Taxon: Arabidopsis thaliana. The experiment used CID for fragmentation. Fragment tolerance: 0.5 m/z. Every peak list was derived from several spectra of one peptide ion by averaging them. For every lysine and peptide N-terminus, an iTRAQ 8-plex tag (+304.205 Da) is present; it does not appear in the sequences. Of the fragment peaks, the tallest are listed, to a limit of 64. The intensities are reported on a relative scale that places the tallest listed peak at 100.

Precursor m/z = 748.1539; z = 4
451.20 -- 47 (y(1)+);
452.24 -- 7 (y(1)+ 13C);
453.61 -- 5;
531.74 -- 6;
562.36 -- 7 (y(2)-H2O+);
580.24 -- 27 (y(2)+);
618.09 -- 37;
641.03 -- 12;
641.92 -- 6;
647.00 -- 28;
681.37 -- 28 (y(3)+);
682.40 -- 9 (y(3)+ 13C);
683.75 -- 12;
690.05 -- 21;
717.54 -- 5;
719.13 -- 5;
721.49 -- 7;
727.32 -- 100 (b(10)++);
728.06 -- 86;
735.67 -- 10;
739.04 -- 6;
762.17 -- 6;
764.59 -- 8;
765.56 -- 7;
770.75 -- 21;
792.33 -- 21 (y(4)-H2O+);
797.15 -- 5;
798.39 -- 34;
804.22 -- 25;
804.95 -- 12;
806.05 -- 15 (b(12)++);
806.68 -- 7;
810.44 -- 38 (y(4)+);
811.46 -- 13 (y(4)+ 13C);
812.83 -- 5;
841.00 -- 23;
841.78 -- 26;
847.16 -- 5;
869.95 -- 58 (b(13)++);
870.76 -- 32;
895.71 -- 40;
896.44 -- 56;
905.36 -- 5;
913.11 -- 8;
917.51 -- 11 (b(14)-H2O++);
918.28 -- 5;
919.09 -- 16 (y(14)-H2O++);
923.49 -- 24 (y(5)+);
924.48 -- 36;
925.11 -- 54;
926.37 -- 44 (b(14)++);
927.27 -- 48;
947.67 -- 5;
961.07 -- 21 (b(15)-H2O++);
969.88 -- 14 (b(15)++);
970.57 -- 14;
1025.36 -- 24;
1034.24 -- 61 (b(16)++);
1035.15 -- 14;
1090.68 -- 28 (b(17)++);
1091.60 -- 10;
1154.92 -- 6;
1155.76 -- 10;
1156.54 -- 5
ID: QLLLHPESDDSAQLSQIETEK
Conf.: 0.99
Next best: n/a
Calculated monoisotopic mass: 2988.5865 Da
Bond coverage: 10 of 20